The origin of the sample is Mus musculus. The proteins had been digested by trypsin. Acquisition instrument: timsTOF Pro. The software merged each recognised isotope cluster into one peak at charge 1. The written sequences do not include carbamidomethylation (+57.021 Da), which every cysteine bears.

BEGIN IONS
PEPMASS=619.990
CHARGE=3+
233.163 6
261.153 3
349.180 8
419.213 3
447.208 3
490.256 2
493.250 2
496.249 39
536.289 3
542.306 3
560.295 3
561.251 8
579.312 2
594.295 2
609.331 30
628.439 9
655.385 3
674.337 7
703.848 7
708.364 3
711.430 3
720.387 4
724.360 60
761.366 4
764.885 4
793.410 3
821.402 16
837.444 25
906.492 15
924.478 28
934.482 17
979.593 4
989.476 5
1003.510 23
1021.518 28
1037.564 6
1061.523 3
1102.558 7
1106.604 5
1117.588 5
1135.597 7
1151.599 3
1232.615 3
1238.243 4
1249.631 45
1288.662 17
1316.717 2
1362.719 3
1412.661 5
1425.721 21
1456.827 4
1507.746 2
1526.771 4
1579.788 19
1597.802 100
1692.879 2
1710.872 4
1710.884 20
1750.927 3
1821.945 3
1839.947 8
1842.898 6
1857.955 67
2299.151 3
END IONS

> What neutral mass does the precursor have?
It comes to 1856.948 Da, via (m/z − 1.00728) × 3.

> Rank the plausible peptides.
FLATHHNLSLDIFSSR 99%

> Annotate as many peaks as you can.
a2 (233.163); y3 (349.180); internal ATHH (447.208); y4 (496.249); y5 (609.331); y6 (724.360); a7 (793.410); b7 (821.402); y7 (837.444); a8 (906.492); y8 (924.478); b8 (934.482); b9-H2O (1003.510); b9 (1021.518); y9 (1037.564); b10-NH3 (1117.588); y10 (1151.599); b11-NH3 (1232.615); b11 (1249.631); y11 (1288.662); b12 (1362.719); y12 (1425.721); y13 (1526.771); b14-NH3 (1579.788); y14 (1597.802); y15-H2O (1692.879); y15 (1710.884); p (1857.955)